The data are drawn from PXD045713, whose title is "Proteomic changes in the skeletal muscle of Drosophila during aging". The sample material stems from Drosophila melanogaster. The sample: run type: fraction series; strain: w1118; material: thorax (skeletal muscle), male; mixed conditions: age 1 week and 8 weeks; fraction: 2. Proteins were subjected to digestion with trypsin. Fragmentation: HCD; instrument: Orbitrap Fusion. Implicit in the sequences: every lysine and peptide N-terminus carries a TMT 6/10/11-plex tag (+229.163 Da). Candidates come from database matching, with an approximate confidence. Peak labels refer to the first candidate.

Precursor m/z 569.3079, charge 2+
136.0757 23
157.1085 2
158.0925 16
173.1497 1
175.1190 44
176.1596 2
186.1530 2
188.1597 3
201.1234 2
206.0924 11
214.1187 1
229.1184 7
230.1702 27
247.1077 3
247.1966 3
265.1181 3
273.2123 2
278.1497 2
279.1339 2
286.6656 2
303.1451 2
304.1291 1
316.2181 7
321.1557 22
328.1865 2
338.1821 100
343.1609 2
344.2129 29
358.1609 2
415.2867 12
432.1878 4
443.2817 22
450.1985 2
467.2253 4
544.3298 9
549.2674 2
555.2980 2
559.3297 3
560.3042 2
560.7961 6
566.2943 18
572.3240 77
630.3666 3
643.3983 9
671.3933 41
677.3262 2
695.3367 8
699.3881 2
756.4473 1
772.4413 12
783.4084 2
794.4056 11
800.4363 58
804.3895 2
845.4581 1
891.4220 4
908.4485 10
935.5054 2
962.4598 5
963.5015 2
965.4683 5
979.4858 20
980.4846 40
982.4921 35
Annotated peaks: y1 +R = 175.12 | y2 +Y = 338.18 | y3 +E = 467.23 | y4 +V = 566.29 | y5 +E = 695.34 | y6 +V = 794.41 | b1 +N = 344.21 | b2 +V = 443.28 | b3 +E = 572.32 | b4 +V = 671.39 | b5 +E = 800.44 | b6 +Y = 963.50 | y1-H2O = 157.11 | y1-NH3 = 158.09 | y2-NH3 = 321.16 | y3-NH3 = 450.20 | y4-NH3 = 549.27 | y5-H2O = 677.33 | b3-NH3 = 555.30 | b5-NH3 = 783.41 | a1 = 316.22 | a2 = 415.29 | a3 = 544.33 | a4 = 643.40 | a5 = 772.44 | a6 = 935.51 | precursor-H2O++ = 560.30 | precursor-NH3++ = 560.80 | internal VE-CO = 201.12 | internal VE = 229.12 | internal VEV = 328.19 | internal EVE = 358.16 | imm. Y = 136.08 | tag ion = 230.17
Suggested sequence: NVEVEYR, 0.99
Mods: only the fixed ones
Chemical formula: C47[13C]4H81N12[15N]O16
Calculated monoisotopic mass: 1136.6029 Da
Error: -1.4 ppm
Matched intensity: 77%
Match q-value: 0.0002
Order taken from the database: none